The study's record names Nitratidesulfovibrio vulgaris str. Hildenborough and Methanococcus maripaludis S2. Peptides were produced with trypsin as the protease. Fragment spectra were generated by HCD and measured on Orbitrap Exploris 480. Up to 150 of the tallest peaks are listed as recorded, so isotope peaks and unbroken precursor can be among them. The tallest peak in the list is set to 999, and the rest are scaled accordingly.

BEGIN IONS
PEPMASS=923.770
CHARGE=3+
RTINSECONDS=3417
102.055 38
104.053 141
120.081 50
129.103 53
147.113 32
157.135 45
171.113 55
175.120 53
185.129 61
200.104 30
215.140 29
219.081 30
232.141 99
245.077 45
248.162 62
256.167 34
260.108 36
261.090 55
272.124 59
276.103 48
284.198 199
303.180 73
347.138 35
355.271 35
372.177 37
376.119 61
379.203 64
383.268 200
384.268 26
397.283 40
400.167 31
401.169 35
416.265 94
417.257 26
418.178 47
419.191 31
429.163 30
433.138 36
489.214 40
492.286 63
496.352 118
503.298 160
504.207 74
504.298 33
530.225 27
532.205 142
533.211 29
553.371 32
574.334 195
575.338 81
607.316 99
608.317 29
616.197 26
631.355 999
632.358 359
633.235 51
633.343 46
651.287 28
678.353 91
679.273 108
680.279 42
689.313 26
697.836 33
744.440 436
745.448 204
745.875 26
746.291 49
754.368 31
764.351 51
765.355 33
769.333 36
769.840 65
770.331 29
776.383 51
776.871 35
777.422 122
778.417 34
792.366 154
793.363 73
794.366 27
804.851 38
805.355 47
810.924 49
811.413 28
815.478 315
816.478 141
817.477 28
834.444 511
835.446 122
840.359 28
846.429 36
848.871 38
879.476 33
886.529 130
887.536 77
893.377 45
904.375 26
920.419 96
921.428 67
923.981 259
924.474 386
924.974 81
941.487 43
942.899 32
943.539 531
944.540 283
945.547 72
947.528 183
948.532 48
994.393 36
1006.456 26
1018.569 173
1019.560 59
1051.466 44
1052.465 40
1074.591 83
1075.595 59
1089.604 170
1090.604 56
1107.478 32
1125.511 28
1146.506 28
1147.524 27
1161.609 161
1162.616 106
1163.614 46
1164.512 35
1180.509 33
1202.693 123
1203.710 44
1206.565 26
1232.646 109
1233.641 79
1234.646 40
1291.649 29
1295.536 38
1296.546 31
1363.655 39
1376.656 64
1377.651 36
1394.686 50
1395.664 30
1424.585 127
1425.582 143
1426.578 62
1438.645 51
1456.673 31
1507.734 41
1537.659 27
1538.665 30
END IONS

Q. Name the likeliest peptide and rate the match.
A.
- MEDGVFIQMEDEIASMGAAIGASLAGR, probability 99%

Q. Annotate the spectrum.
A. 175.120 = y1 +R, 232.141 = y2 +G, 303.180 = y3 +A, 416.265 = y4 +L, 503.298 = y5 +S, 574.334 = y6 +A, 631.355 = y7 +G, 744.440 = y8 +I, 815.478 = y9 +A, 886.529 = y10 +A, 943.539 = y11 +G, 1074.591 = y12 +M, 1161.609 = y13 +S, 1232.646 = y14 +A, 261.090 = b2 +ME, 376.119 = b3 +D, 433.138 = b4 +G, 532.205 = b5 +V, 679.273 = b6 +F, 792.366 = b7 +I, 920.419 = b8 +Q, 1051.466 = b9 +M, 1180.509 = b10 +E, 1295.536 = b11 +D, 1424.585 = b12 +E, 1537.659 = b13 +I, 651.287 = a6, 157.135 = int. IA-28, 171.113 = int. IG, 185.129 = int. IA, 200.104 = int. GAA, 219.081 = int. SM, 245.077 = int. ED, 256.167 = int. AAI, 260.108 = int. QM, 272.124 = int. DGV, 276.103 = int. SMG, 347.138 = int. ASMG, 401.169 = int. EDGV, 102.055 = imm E, 104.053 = imm M, 120.081 = imm F, 504.298 = y5 iso1, 533.211 = b5 iso1, 575.338 = y6 iso1, 632.358 = y7 iso1, 680.279 = b6 iso1, 745.448 = y8 iso1, 793.363 = b7 iso1, 794.366 = b7 iso2, 816.478 = y9 iso1, 817.477 = y9 iso2, 887.536 = y10 iso1, 921.428 = b8 iso1, 944.540 = y11 iso1, 945.547 = y11 iso2, 1052.465 = b9 iso1, 1075.595 = y12 iso1, 1162.616 = y13 iso1, 1163.614 = y13 iso2, 1233.641 = y14 iso1, 1234.646 = y14 iso2, 1296.546 = b11 iso1, 1425.582 = b12 iso1, 1426.578 = b12 iso2, 1538.665 = b13 iso1

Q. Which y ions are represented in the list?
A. y1, y2, y3, y4, y5, y6, y7, y8, y9, y10, y11, y12, y13 and y14.

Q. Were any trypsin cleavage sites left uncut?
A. No.

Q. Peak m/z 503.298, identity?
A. Ion: y5. m/z: 503.298. Corresponds to the last 5 residues (SLAGR), charge 1+.